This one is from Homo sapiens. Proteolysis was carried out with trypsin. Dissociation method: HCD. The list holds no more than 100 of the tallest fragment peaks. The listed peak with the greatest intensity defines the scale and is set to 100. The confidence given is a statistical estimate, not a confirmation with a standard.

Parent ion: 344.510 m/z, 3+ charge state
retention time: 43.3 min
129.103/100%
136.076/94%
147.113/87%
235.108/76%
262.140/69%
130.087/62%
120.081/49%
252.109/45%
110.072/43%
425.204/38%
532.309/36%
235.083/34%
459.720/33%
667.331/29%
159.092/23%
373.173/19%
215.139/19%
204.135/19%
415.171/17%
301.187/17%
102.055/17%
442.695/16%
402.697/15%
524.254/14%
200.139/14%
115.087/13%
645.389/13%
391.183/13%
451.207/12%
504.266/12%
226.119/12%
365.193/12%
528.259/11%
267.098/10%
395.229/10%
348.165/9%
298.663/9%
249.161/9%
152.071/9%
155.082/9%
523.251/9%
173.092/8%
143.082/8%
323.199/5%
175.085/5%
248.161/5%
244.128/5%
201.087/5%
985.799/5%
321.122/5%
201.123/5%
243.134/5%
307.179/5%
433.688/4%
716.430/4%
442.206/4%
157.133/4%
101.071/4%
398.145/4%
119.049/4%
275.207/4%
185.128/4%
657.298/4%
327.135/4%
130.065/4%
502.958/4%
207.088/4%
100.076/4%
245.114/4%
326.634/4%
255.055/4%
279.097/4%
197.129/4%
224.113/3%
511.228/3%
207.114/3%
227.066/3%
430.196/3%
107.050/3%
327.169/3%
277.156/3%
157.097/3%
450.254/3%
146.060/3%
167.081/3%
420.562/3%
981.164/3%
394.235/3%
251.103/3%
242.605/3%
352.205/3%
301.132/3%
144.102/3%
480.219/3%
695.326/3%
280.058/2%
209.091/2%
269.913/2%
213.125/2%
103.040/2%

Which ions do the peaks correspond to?
| m/z | ion |
|---|---|
| 102.055 | immonium E |
| 110.072 | immonium H |
| 129.103 | y1-H2O |
| 130.087 | y1-NH3 |
| 136.076 | immonium Y |
| 147.113 | y1 |
| 200.139 | a2 |
| 244.128 | y2-H2O |
| 245.114 | y2-NH3 |
| 262.140 | y2 |
| 348.165 | b3-NH3 |
| 365.193 | b3 |
| 373.173 | y3-H2O |
| 391.183 | y3 |
| 402.697 | y6^2+ |
| 415.171 | internal NHY |
| 451.207 | y7-NH3^2+ |
| 459.720 | y7^2+ |
| 504.266 | y4 |
| 511.228 | b4-NH3 |
| 528.259 | b4 |
| 667.331 | y5 |

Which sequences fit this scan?
LNHYLEDK
P(correct): 0.99

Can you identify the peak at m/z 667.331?
The identity of the m/z 667.331 peak is y5: the last 5 residues (YLEDK), charge 1+.